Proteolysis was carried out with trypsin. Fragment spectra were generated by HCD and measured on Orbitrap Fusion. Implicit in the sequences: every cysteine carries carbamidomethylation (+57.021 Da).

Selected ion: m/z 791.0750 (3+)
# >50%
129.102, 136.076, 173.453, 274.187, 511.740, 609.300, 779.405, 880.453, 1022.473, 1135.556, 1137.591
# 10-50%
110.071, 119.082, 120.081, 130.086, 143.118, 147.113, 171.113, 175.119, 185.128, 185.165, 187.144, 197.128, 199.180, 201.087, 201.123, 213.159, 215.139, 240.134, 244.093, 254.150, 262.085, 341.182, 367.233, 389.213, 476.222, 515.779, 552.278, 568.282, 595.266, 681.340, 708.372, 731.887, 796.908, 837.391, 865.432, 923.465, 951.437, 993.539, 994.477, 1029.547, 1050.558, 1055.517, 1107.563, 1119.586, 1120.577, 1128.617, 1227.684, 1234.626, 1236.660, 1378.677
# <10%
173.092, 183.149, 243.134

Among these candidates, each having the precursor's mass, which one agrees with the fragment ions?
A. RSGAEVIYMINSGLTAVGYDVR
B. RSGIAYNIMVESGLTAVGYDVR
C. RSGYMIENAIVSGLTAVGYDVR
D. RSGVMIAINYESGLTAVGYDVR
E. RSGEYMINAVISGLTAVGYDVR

C
Matches among the b and y ions: 15 for A, 14 for B, 23 for C, 14 for D and 19 for E.

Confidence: 0.99
Fragment ions:
b9 1022.473
b10 1135.556
y8 880.453
b9²⁺ 511.740
y5 609.300
y2 274.187
y11 1137.591
y7 779.405
imm(Y) 136.076
y10 1050.558
y6 708.372
int. GL-CO 143.118
y12 1236.660
int. LT 215.139
int. GL 171.113
b11 1234.626
b10²⁺ 568.282
y1 175.119
b8 951.437
b7 837.391
y9 993.539
int. LT-CO 187.144
b13 1378.677
y4 552.278
b8²⁺ 476.222
a9 994.477
a10 1107.563
b5 595.266
int. IV-CO 185.165
int. LT-H2O 197.128
y3 389.213
int. EN 244.093
int. AI 185.128
int. IV 213.159
b15²⁺ 796.908
y11-H2O 1119.586
int. TA 173.092
int. IE 243.134